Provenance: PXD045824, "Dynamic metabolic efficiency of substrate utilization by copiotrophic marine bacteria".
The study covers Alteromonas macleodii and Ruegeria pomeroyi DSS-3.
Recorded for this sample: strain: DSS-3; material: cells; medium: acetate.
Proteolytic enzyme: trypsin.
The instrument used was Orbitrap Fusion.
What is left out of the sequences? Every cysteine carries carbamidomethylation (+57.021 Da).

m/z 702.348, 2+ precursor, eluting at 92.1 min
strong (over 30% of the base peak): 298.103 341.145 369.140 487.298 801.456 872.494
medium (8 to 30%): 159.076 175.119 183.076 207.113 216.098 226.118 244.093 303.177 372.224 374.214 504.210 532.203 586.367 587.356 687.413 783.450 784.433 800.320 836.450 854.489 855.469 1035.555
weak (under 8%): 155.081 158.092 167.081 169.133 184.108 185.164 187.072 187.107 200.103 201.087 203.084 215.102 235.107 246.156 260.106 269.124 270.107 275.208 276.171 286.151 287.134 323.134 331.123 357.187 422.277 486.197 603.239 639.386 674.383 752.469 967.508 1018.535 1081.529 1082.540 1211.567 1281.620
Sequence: [Gln->pyro-Glu]-QADAYANTVLAGAR
Est. probability: 99%
PTMs: cyclisation to pyroglutamate on the N-terminus; Theoretical neutral mass: 1402.6841 Da; Explained intensity: 81%; Neutral mass: 1402.681 Da
Labelled peaks: 155.08: a2; 158.09: y1-NH3; 159.08: internal AD-CO; 175.12: y1; 183.08: b2; 187.07: internal AD; 200.10: internal AGA; 207.11: internal AY-CO; 216.10: internal NT; 235.11: internal AY; 246.16: y2; 269.12: internal ANT-H2O; 270.11: a3; 286.15: y3-NH3; 287.13: internal ANT; 298.10: b3; 303.18: y3; 341.15: a4; 357.19: y4-NH3; 369.14: b4; 374.21: y4; 487.30: y5; 504.21: a5; 532.20: b5; 586.37: y6; 603.24: b6; 687.41: y7; 783.45: y8-H2O; 784.43: y8-NH3; 800.32: b8-H2O; 801.46: y8; 854.49: y9-H2O; 855.47: y9-NH3; 872.49: y9; 1018.54: y10-NH3; 1035.56: y10; 1211.57: b13-H2O